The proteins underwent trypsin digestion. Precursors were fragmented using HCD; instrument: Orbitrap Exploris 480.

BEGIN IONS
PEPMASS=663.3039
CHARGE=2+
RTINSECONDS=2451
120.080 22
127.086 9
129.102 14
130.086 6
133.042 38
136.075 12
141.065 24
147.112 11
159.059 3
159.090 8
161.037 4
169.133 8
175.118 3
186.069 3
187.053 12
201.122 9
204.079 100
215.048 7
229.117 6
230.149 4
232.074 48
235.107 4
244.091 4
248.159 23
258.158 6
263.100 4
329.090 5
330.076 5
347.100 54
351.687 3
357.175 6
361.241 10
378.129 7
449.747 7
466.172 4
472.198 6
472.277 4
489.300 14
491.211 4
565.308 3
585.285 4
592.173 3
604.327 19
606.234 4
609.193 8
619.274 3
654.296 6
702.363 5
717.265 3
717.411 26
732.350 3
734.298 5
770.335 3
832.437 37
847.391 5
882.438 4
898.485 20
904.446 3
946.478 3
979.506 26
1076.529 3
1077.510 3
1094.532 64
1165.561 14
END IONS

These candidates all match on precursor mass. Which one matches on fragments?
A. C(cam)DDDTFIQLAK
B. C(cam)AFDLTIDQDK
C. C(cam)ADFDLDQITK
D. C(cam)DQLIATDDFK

C = C(cam)ADFDLDQITK.

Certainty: confident, 99%
Annotated peaks:
120.08,Imm-F
129.10,y1-H2O
130.09,y1-NH3
133.04,a1
147.11,y1
201.12,int. DL-CO
204.08,a2
229.12,int. DL
230.15,y2-H2O
232.07,b2
235.11,int. DF-CO
244.09,int. DQ
248.16,y2
263.10,int. DF
329.09,b3-H2O
347.10,b3
357.18,int. LDQ
361.24,y3
378.13,int. DFD
472.20,int. DLDQ
472.28,y4-NH3
489.30,y4
491.21,int. DFDL
604.33,y5
609.19,b5
654.30,precursor-H2O²⁺
717.41,y6
832.44,y7
979.51,y8
1076.53,y9-H2O
1077.51,y9-NH3
1094.53,y9
1165.56,y10